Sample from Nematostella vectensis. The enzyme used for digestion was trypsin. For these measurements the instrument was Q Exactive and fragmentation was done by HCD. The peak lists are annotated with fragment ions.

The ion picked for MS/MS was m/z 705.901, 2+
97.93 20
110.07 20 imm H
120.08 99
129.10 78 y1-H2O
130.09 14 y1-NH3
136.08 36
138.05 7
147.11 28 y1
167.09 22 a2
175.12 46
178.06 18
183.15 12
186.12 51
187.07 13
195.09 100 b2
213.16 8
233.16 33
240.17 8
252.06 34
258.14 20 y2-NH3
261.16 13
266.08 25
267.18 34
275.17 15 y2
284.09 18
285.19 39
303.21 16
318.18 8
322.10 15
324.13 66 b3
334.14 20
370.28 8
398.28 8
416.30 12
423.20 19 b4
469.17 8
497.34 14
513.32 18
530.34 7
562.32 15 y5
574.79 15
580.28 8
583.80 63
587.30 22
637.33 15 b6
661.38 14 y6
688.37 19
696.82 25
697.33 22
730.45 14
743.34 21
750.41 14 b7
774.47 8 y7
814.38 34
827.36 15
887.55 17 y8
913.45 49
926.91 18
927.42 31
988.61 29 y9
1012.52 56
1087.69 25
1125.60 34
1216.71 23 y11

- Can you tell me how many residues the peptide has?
  Residues: 13.

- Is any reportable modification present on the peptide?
  Modifications to report: none.

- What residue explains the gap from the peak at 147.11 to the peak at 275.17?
  A difference of 128.06 is observed; it matches glutamine (Q), residue mass 128.06.

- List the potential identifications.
  GHEVTLLVSSIQK
Confidence: very strong, 99%

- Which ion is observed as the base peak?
  That's b2 at m/z 195.09, in other words the first 2 residues (GH), charge 1+.

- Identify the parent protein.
  Glucuronosyltransferase (NEMVEDRAFT_v1g116699, A7SFQ4), residues 29 to 41; the same sequence is also encoded elsewhere (other genes: 1).